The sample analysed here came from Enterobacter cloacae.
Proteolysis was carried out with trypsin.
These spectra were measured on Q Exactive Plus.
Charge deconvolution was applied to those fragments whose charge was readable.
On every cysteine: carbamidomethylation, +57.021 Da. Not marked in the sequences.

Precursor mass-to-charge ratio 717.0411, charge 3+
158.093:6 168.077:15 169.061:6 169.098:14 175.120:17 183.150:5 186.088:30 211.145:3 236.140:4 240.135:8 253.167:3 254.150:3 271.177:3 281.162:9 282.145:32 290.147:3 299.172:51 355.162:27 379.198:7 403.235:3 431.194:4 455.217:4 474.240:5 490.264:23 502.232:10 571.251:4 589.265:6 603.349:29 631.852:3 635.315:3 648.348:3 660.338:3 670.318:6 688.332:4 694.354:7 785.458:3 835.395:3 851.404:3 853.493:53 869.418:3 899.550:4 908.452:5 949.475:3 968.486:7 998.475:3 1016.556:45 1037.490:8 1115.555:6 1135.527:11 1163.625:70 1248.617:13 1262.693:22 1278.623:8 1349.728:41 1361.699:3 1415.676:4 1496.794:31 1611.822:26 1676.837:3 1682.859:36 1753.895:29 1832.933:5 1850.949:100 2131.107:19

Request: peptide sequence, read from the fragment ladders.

Precursor: m/z 717.0411; charge: 3+; neutral mass: 2148.101 Da.

y series | from C-terminus | start H2O + H+ (19.018):
y1 175.120: +156.102 = R
y2 290.147: +115.027 = D
y3 403.235: +113.088 = L/I
y4 490.264: +87.029 = S
y5 603.349: +113.085 = L/I
y7 853.493: +250.144 = a gap that could be H + L/I
y8 1016.556: +163.063 = Y
y9 1163.625: +147.069 = F
y10 1262.693: +99.068 = V
y11 1349.728: +87.035 = S
y12 1496.794: +147.066 = F
y13 1611.822: +115.028 = D
y14 1682.859: +71.037 = A
y15 1753.895: +71.036 = A
y16 1850.949: +97.054 = P
Delta mass, final y ion to intact peptide (MH+): 298.16 = residues left unassigned

b-ion ladder, read starting at the N-terminus, from a single proton (1.007):
b2 186.088: +185.081 = a gap that could be A + N, or G + Q
b3 299.172: +113.084 = L/I

These singly charged ions give only part of the sequence: (185.081 Da)LPAADFSVFY(250.144 Da)LSLDR. Any L could be I.

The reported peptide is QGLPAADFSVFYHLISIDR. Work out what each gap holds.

185.081: QG, 185.080 by calculation
250.144: HL, 250.143 by calculation
Total: 2148.100 Da calculated, 2148.101 Da from the precursor.

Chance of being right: 0.99
Interpreted peaks: 1850.949 -> y16, 1163.625 -> y9, 853.493 -> y7, 299.172 -> b3, 1016.556 -> y8, 1349.728 -> y11, 1682.859 -> y14, 282.145 -> b3-NH3, 1496.794 -> y12, 186.088 -> b2, 1753.895 -> y15, 603.349 -> y5, 355.162 -> PAAD internal, 1611.822 -> y13, 490.264 -> y4, 1262.693 -> y10, 175.120 -> y1, 168.077 -> b2-H2O, 169.098 -> PA internal, 502.232 -> PAADF internal, 281.162 -> b3-H2O, 240.135 -> PAA internal, 1278.623 -> b12-H2O, 968.486 -> b10-H2O, 379.198 -> b4-NH3, 589.265 -> PAADFS internal, 158.093 -> a2, 1115.555 -> b11-H2O, 169.061 -> b2-NH3, 1832.933 -> y16-H2O, 183.150 -> LP-CO internal, 1415.676 -> b13-H2O, 635.315 -> b7-H2O, 403.235 -> y3, 869.418 -> b9-H2O, 631.852 -> y10²⁺, 211.145 -> LP internal, 271.177 -> a3, 290.147 -> y2